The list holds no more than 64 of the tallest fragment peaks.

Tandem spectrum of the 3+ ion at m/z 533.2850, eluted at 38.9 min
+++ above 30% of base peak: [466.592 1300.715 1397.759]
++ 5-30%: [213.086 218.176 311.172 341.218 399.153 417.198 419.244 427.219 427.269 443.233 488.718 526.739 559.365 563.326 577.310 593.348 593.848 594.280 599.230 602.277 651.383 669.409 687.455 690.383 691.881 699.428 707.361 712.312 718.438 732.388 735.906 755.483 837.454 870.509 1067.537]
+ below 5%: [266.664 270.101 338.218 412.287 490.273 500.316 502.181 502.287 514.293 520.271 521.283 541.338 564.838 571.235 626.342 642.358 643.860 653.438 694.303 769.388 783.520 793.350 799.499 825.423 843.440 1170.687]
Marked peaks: 341.22 [int(NLL)], 399.15 [int(PDGE)], 427.27 [int(ALKN)], 466.59 [y13+++], 490.27 [y14+++], 500.32 [y9++], 541.34 [y5-NH3], 564.84 [y10++], 571.24 [a6], 593.35 [y11++], 593.85 [y11++ 13C], 599.23 [b6], 642.36 [y12-NH3++], 690.38 [y13-H2O++], 1300.72 [y12], 1397.76 [y13]
First choice: EAPDGEEALKNLLAK, probability 55%
Measured neutral mass: 1596.833 Da

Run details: The sample analysed here came from Caulobacter vibrioides NA1000. Recorded for this sample: strain: NA1000; medium: PYE. The sample was digested using trypsin. Instrument = timsTOF Pro.